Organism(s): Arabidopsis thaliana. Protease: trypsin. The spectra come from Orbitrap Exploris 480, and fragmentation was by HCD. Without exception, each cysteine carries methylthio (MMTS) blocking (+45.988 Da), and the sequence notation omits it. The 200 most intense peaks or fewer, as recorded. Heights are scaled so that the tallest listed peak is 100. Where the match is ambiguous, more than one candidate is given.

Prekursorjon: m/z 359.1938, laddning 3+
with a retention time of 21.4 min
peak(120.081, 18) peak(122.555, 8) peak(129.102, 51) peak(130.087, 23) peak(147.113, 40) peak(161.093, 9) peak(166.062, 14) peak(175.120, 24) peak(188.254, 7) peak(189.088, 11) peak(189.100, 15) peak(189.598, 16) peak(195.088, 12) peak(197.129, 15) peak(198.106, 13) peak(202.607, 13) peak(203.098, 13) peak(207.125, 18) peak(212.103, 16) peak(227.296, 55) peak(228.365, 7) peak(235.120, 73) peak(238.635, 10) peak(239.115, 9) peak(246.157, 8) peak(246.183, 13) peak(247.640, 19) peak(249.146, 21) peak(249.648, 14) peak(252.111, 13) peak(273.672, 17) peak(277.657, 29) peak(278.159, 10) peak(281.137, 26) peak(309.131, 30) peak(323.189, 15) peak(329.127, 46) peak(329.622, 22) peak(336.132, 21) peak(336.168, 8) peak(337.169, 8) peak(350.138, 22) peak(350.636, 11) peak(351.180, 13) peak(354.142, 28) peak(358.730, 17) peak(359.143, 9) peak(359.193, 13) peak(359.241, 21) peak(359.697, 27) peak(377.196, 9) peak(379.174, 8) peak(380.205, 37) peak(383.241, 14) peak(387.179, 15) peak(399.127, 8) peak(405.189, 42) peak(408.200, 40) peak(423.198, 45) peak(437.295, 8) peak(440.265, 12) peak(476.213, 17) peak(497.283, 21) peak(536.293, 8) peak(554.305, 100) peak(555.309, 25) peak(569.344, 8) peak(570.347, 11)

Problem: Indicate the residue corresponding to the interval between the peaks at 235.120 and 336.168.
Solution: The observed gap, 101.048, agrees with the residue mass of threonine (T), 101.048.

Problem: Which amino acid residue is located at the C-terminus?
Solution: K (lysine).

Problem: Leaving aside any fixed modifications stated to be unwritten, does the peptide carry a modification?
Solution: No.

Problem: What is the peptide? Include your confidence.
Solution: PHTSVGGGHVK
Posterior probability: 99%
Next best: -

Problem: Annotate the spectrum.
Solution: 147.113: y1+, 246.183: y2+, 383.241: y3+, 440.265: y4+, 497.283: y5+, 249.146: y5++, 554.305: y6+, 277.657: y6++, 235.120: b2+, 336.168: b3+, 423.198: b4+, 212.103: b4++, 129.102: y1-H2O+, 130.087: y1-NH3+, 405.189: b4-H2O+, 203.098: b4-H2O++, 207.125: a2+, 359.193: prec+++, 252.111: internal GGH, 309.131: internal GGGH, 351.180: internal GGHV, 249.648: y5++ isotope, 278.159: y6++ isotope, 555.309: y6+ isotope

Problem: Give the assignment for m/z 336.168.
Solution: The m/z 336.168 peak is b3+, meaning the first 3 residues (PHT), charge 1+.

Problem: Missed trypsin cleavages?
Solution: No site was missed.

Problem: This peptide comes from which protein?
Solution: F17A17.37 protein (ATHA2-1, Q9SFB1), residues 309 to 319.